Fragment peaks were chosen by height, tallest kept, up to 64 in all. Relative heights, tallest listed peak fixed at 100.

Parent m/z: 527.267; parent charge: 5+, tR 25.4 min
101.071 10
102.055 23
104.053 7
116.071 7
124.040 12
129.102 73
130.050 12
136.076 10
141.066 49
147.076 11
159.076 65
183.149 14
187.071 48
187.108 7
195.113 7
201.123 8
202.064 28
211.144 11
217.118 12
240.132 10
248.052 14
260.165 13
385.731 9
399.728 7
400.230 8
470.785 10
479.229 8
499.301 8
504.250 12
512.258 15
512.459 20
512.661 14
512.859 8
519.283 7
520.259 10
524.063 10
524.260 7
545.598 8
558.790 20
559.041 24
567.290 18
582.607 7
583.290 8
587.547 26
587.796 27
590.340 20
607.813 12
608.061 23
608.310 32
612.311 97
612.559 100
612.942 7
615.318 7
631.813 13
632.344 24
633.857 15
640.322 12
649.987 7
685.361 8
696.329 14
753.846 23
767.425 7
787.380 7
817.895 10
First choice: GEVDRKLAEKDEEMEQIKRNSQ - 99%
Molecular formula: C107H182N34O41S
Share of listed intensity explained: 29%
Bond coverage: 11 of 21
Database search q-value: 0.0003
Peak labels:
- 159.08: a2
- 187.07: b2
- 632.34: y5
- 102.06: immonium E
- 753.85: y12²⁺
- 567.29: y9²⁺
- 696.33: y11²⁺
- 631.81: y10²⁺
- 130.05: y1-NH3
- 504.25: y4
- 147.08: y1
- 101.07: immonium Q
- 817.90: y13²⁺
- 545.60: y13³⁺
- 400.23: internal DRK
- 685.36: b6
- 499.30: internal VDRK
- 104.05: immonium M
- 649.99: y16³⁺
- 399.73: b7²⁺
- 615.32: y5-NH3

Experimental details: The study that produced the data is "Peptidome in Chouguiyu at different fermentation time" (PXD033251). The sample derives from Siniperca chuatsi. The sample: material: fermented fish (Chouguiyu); treatment: spontaneous fermentation; time: 8 days fermentation; extract: peptide extract (0.01 M HCl, ethanol deproteinised). These are peptides measured without any protease digest. Fragmentation was carried out by HCD, with Q Exactive HF as the instrument.